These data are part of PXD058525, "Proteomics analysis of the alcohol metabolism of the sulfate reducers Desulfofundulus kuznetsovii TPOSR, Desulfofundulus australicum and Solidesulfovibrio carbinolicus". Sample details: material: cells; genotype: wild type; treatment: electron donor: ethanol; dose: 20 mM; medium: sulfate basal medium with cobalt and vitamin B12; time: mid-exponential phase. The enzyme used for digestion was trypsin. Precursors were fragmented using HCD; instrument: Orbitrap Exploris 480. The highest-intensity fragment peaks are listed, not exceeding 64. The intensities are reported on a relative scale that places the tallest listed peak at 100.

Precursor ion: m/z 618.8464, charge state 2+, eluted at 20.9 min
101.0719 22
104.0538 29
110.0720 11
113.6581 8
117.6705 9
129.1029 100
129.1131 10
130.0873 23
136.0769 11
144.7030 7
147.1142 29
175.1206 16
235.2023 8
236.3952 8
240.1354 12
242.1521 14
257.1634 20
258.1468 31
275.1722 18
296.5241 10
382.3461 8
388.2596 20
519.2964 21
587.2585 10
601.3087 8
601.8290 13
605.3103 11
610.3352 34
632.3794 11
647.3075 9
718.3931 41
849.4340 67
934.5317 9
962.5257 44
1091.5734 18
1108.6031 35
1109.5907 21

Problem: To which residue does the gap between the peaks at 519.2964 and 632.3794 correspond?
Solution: The peaks are 113.0830 apart, matching leucine or isoleucine (L/I) with residue mass 113.0841.

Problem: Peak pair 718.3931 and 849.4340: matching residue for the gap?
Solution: A difference of 131.0409 is observed; it matches methionine (M), residue mass 131.0405.

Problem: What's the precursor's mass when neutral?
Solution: Using (m/z − 1.00728) × 2, the mass is 1235.678 Da.

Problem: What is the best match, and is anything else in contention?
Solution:
1) KGGNTFLMLQK (confidence 0.99)

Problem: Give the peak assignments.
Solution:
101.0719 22 immonium Q
104.0538 29 immonium M
110.0720 11 unknown
113.6581 8 unknown
117.6705 9 unknown
129.1029 100 y1-H2O
129.1131 10 unknown
130.0873 23 y1-NH3
136.0769 11 unknown
144.7030 7 unknown
147.1142 29 y1
175.1206 16 unknown
235.2023 8 unknown
236.3952 8 unknown
240.1354 12 unknown
242.1521 14 int LQ
257.1634 20 y2-H2O
258.1468 31 y2-NH3
275.1722 18 y2
296.5241 10 unknown
382.3461 8 unknown
388.2596 20 y3
519.2964 21 y4
587.2585 10 unknown
601.3087 8 unknown
601.8290 13 unknown
605.3103 11 b6
610.3352 34 p-NH3^2+
632.3794 11 y5
647.3075 9 unknown
718.3931 41 b7
849.4340 67 b8
934.5317 9 a9
962.5257 44 b9
1091.5734 18 y10-NH3
1108.6031 35 y10
1109.5907 21 unknown

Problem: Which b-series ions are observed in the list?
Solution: b6, b7, b8 and b9.

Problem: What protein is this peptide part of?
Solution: Flavodoxin family protein (C3Y92_15260, A0A4V0YR44, Solidesulfovibrio carbinolicus), residues 12 to 22.

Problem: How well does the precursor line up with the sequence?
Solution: Using the theoretical m/z of 618.8421, one obtains an error of +7.0 ppm.